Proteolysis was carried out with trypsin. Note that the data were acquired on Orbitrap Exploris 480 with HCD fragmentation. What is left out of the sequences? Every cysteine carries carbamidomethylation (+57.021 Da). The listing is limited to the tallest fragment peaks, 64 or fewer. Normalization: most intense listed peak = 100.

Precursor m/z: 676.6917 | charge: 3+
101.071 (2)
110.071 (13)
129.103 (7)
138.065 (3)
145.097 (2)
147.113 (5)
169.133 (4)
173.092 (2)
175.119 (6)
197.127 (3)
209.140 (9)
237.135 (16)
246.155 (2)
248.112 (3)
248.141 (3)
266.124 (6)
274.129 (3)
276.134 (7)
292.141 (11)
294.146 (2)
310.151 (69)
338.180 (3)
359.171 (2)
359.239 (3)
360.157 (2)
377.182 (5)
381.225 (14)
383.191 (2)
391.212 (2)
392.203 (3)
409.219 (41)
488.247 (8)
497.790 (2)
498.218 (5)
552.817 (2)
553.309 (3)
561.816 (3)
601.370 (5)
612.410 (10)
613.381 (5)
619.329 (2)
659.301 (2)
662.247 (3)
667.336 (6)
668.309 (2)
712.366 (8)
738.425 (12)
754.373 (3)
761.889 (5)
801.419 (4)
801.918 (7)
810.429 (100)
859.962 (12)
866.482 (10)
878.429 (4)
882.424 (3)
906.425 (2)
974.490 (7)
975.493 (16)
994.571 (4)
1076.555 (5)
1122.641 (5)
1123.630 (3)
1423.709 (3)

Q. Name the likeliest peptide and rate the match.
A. ATHVPVGEDQKQHLELAR, 0.99

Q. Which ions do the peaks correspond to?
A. y1 +R at 175.119 | y2 +A at 246.155 | y3 +L at 359.239 | y5 +LE at 601.370 | y6 +H at 738.425 | y7 +Q at 866.482 | y8 +K at 994.571 | y8^2 at 497.790 | y9 +Q at 1122.641 | y9^2 at 561.816 | y10^2 +D at 619.329 | y12 +GE at 1423.709 | y12^2 at 712.366 | y13^2 +V at 761.889 | y14^2 +P at 810.429 | y15^2 +V at 859.962 | b2 +AT at 173.092 | b3 +H at 310.151 | b4 +V at 409.219 | b9 at 906.425 | y9-H2O^2 at 552.817 | y9-NH3^2 at 553.309 | y14-H2O^2 at 801.419 | y14-NH3^2 at 801.918 | b3-H2O at 292.141 | b4-H2O at 391.212 | a2 at 145.097 | a4 at 381.225 | a9 at 878.429 | internal VP-CO at 169.133 | internal VP at 197.127 | internal HV-CO at 209.140 | internal HV at 237.135 | internal QH at 266.124 | internal THV at 338.180 | internal PVGE at 383.191 | internal PVGED at 498.218 | Imm-Q at 101.071 | Imm-H at 110.071

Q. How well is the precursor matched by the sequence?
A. The m/z should be 676.6922 in theory, so the error is -0.8 ppm.

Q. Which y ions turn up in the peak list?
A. y1, y2, y3, y5, y6, y7, y8, y9, y10, y12, y13, y14 and y15.

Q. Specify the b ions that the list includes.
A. b2, b3, b4 and b9.